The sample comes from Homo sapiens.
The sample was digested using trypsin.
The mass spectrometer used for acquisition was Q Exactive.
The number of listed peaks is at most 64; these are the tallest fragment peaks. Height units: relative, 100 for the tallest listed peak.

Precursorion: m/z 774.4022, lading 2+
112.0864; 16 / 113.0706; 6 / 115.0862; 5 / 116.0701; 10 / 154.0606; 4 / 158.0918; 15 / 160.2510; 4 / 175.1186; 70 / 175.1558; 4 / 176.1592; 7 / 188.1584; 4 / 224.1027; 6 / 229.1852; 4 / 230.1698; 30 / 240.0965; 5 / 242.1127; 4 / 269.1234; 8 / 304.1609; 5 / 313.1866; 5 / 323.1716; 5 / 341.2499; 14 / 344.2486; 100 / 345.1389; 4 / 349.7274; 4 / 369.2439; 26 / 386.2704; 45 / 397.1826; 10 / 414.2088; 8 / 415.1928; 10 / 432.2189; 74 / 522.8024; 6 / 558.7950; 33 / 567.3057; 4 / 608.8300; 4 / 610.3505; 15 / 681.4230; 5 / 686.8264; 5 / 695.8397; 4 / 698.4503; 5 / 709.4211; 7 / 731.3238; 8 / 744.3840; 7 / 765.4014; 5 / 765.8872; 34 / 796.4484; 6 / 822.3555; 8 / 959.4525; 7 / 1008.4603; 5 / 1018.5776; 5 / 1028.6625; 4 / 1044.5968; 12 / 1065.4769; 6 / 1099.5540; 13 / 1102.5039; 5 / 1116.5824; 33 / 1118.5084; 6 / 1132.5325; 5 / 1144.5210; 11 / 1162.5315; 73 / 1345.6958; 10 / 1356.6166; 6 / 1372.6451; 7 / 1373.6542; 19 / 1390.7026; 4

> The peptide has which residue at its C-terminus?
Arginine [R].

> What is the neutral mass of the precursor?
The m/z less the proton mass (1.00728), all multiplied by 2, is 1546.790 Da.

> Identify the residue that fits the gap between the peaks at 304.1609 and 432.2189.
The spacing comes out at 128.0580. That corresponds to glutamine (Q), residue mass 128.0586.

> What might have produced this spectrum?
(+229.16)-RPGSVSSTDQER
P(correct): 99%

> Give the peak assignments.
112.0864 -> imm(R-17); 158.0918 -> y1-17; 175.1186 -> y1; 224.1027 -> int PGS-18; 230.1698 -> whole tag; 242.1127 -> int PGS; 304.1609 -> y2; 345.1389 -> int TDQ; 386.2704 -> b1; 414.2088 -> y3-18; 415.1928 -> y3-17; 432.2189 -> y3; 558.7950 -> b9^2; 610.3505 -> b4-17; 709.4211 -> b5-17; 765.4014 -> precursor-18^2; 765.8872 -> precursor-17^2; 796.4484 -> b6-17; 822.3555 -> y7; 1008.4603 -> y9; 1065.4769 -> y10; 1099.5540 -> b9-17; 1116.5824 -> b9; 1144.5210 -> y11-18; 1162.5315 -> y11

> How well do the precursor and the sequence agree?
The error is -0.3 ppm relative to the theoretical m/z of 774.4024.

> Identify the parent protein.
Probable E3 ubiquitin-protein ligase IRF2BPL (IRF2BPL, Q9H1B7), residues 331 to 342.